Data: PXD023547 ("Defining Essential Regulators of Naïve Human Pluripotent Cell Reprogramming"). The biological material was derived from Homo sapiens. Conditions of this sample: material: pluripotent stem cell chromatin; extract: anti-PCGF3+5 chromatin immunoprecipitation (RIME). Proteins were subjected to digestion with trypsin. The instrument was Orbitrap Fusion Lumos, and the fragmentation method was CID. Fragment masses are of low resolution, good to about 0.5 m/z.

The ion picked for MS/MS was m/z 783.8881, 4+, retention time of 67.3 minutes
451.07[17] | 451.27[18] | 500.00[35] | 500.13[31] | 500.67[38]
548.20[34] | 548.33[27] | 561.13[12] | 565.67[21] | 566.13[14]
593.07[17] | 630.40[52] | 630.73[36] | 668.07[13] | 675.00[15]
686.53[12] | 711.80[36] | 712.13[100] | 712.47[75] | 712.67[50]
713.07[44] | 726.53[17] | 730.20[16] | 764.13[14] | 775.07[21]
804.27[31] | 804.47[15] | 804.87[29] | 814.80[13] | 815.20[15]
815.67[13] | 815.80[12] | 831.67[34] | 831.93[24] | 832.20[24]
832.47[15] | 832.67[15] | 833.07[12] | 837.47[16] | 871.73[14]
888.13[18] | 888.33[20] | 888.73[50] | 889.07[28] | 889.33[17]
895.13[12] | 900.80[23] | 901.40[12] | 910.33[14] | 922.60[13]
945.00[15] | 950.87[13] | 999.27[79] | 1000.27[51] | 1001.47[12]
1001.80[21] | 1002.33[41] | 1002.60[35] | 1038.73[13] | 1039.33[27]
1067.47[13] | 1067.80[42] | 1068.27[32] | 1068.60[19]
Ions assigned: y4 (561.13), y8 (999.27), b11^2 (831.93), b12^2 (888.73), b13^2 (945.00), b14^2 (1002.33), b15^2 (1067.80), y8 13C (1000.27)
Peptide: FNK(tmtpro)DQQSAFYEILNMPNLNEEQR, 75%